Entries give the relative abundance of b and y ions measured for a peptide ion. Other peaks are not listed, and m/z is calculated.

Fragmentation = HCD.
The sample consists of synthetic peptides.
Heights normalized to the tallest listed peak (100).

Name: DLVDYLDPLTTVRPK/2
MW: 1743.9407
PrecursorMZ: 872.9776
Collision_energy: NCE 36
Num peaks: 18
147.113 10 y_1
229.118 45 b_2
244.166 3 y_2
328.187 9 b_3
400.267 3 y_3
443.214 14 b_4
456.287 2 y_8^2
499.335 2 y_4
513.801 1 y_9^2
600.383 5 y_5
606.277 4 b_5
701.430 7 y_6
814.515 2 y_7
911.567 100 y_8
1026.594 16 y_9
1139.678 9 y_10
1302.742 5 y_11
1417.769 9 y_12

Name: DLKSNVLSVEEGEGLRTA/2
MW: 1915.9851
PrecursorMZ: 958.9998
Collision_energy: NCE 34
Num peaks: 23
229.118 9 b_2
347.204 7 y_3
357.213 11 b_3
444.245 24 b_4
460.288 2 y_4
517.309 33 y_5
558.288 16 b_5
646.352 6 y_6
657.357 22 b_6
703.373 38 y_7
729.360 2 b_14^2
770.441 8 b_7
832.416 27 y_8
844.944 21 y_16^2
857.473 4 b_8
901.486 7 y_17^2
961.458 44 y_9
1060.527 29 y_10
1147.559 100 y_11
1260.643 86 y_12
1359.711 19 y_13
1473.754 10 y_14
1560.786 13 y_15

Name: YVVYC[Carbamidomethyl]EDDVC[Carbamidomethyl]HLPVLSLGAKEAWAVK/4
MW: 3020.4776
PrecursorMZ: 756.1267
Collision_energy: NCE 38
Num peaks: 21
147.113 42 y_1
159.113 3 y_3^2
246.181 15 y_2
263.139 100 b_2
317.218 8 y_3
362.207 6 b_3
480.269 6 y_9^2
503.298 13 y_4
525.271 2 b_4
574.335 12 y_5
580.327 4 y_11^2
636.869 3 y_12^2
698.379 2 y_19^3
703.377 14 y_6
734.930 6 y_14^2
831.472 10 y_7
902.509 9 y_8
959.531 19 y_9
1159.647 11 y_11
1272.731 6 y_12
1468.852 12 y_14

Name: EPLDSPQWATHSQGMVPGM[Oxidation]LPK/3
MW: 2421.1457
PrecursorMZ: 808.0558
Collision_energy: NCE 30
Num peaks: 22
147.113 12 y_1
227.103 5 b_2
244.166 100 y_2
329.683 4 y_6^2
357.250 16 y_3
561.307 2 y_5
649.323 18 y_12^2
658.359 86 y_6
699.847 10 y_13^2
735.366 20 y_14^2
757.428 9 y_7
828.405 38 y_15^2
888.468 9 y_8
892.435 13 y_16^2
940.961 84 y_17^2
945.490 28 y_9
984.477 31 y_18^2
1041.990 24 y_19^2
1073.548 5 y_10
1098.532 5 y_20^2
1160.580 22 y_11
1398.687 5 y_13

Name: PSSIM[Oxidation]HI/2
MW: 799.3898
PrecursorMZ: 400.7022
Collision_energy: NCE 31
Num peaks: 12
132.102 5 y_1
185.092 30 b_2
269.161 100 y_2
272.124 7 b_3
335.155 11 b_6^2
385.208 8 b_4
416.196 31 y_3
529.280 7 y_4
532.244 8 b_5
616.312 25 y_5
669.302 8 b_6
703.344 61 y_6

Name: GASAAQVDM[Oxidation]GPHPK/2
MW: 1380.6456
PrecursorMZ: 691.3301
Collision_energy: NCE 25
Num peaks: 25
129.066 2 b_2
147.113 1 y_1
216.098 11 b_3
244.166 52 y_2
287.135 22 b_4
358.172 42 b_5
478.277 4 y_4
486.231 20 b_6
512.748 17 y_9^2
535.299 20 y_5
548.266 45 y_10^2
583.785 41 y_11^2
585.299 28 b_7
627.301 76 y_12^2
662.819 6 y_13^2
682.334 100 y_6
700.326 23 b_8
797.361 90 y_7
847.361 6 b_9
896.429 88 y_8
904.383 2 b_10
1024.488 84 y_9
1095.525 57 y_10
1138.495 41 b_12
1166.562 6 y_11

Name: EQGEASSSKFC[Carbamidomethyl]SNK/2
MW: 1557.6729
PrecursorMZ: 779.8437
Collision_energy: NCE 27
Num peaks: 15
258.108 62 b_2
348.188 15 y_3
444.173 14 b_4
508.218 16 y_4
558.261 17 y_10^2
622.782 9 y_11^2
651.293 100 y_12^2
655.287 27 y_5
715.322 46 y_13^2
870.414 28 y_7
957.446 47 y_8
1044.478 84 y_9
1051.469 11 b_10
1115.515 81 y_10
1301.579 68 y_12

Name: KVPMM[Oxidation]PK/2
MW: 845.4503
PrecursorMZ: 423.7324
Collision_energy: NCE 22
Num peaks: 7
147.113 2 y_1
228.171 15 b_2
244.166 3 y_2
310.151 8 y_5^2
603.299 3 b_5
619.294 100 y_5
718.363 17 y_6